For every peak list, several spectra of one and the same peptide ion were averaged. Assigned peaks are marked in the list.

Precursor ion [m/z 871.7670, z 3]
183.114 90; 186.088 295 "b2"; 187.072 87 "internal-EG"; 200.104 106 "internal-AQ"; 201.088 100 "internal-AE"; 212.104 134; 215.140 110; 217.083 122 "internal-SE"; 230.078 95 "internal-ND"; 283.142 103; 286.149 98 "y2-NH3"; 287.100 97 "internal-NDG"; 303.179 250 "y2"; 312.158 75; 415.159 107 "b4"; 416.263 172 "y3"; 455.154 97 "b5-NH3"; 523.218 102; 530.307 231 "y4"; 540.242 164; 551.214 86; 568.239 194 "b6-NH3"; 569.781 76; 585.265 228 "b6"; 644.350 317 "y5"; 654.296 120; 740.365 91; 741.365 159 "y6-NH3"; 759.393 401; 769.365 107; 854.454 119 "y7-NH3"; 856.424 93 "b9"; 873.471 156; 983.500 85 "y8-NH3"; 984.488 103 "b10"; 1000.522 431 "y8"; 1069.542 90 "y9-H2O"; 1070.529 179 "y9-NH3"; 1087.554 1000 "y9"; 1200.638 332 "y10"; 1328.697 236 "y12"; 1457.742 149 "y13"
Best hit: NANDGISLAQTAEGALSEINNNLQR
How sure: firm
Monoisotopic mass: 2612.2790 Da; Intensity explained: 75%; Bond coverage: 14 of 24; Residues whose order the peaks leave open: N1-A2, N3-D4, G5-I6, S7-A9, T11-A12, G14-A15, E18-N20, Q24-R25

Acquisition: Material from Escherichia coli was analysed. The fragments were produced by HCD.